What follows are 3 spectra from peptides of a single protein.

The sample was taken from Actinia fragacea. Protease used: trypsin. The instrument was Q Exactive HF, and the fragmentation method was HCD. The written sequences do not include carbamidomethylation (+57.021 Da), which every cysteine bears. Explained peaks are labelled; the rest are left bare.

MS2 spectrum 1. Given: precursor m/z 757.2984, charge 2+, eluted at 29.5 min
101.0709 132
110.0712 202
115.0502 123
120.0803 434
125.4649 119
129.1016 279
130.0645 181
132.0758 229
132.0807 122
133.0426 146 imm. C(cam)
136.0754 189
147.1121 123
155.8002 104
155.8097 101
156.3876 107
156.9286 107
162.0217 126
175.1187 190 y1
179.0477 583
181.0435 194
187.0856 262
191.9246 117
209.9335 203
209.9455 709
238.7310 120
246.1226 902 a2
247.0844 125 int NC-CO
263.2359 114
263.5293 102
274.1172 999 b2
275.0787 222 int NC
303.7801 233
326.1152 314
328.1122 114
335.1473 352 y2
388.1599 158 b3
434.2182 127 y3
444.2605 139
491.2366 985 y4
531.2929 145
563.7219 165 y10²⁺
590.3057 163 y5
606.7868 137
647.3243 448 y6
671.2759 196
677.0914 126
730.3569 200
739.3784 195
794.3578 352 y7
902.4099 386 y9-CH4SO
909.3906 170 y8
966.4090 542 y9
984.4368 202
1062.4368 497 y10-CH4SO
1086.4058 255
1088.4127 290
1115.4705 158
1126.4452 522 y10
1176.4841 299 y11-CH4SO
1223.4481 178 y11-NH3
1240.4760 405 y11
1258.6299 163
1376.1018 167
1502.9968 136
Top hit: SWNCGDM(+15.99)GVGVCR [near certain, 99%]

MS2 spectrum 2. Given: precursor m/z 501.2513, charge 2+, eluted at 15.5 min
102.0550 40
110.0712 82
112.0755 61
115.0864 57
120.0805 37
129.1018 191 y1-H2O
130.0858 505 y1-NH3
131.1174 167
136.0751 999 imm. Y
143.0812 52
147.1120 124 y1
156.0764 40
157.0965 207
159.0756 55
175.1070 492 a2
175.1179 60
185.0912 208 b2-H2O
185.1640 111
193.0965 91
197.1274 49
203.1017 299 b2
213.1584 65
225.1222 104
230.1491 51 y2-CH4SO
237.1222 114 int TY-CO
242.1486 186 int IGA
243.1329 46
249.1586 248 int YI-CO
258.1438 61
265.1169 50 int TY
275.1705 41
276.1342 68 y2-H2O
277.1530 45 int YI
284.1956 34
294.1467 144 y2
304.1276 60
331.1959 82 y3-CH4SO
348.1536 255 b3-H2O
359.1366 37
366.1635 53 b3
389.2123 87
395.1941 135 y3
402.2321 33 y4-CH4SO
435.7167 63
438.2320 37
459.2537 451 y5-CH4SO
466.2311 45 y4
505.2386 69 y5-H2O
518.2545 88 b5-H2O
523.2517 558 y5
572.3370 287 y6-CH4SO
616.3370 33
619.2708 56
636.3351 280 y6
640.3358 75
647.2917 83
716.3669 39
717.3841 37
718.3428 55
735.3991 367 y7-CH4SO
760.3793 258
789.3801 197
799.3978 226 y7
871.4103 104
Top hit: TTYIGATM(+15.99)K [near certain, 99%]

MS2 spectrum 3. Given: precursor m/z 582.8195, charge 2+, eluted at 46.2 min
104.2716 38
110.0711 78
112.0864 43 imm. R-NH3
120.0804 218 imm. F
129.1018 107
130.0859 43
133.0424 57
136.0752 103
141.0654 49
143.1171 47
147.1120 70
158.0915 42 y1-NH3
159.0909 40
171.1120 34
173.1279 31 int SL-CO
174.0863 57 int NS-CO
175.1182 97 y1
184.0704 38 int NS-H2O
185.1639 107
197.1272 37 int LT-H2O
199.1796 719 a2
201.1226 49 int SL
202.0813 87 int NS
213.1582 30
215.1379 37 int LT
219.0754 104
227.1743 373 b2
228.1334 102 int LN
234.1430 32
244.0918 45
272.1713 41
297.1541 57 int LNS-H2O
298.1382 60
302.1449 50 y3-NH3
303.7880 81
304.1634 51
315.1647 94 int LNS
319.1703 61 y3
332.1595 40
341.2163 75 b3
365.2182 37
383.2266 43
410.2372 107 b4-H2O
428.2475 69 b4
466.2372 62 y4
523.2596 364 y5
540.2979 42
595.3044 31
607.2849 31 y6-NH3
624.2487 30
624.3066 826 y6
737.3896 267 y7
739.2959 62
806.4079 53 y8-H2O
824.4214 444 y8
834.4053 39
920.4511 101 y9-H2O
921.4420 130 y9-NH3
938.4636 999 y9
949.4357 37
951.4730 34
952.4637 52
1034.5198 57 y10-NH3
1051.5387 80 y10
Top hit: LLNSLTGFGSR [near certain, 99%]

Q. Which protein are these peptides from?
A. Peptidyl-glycine alpha-amidating monooxygenase B-like isoform X1 (LOC116290559, A0A6P8HEP5, Actinia tenebrosa).

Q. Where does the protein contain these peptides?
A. SWNCGDMGVGVCR (109-121), TTYIGATMK (298-306), LLNSLTGFGSR (607-617).

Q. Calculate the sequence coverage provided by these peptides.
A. 33 of 696 amino acid residues (5%).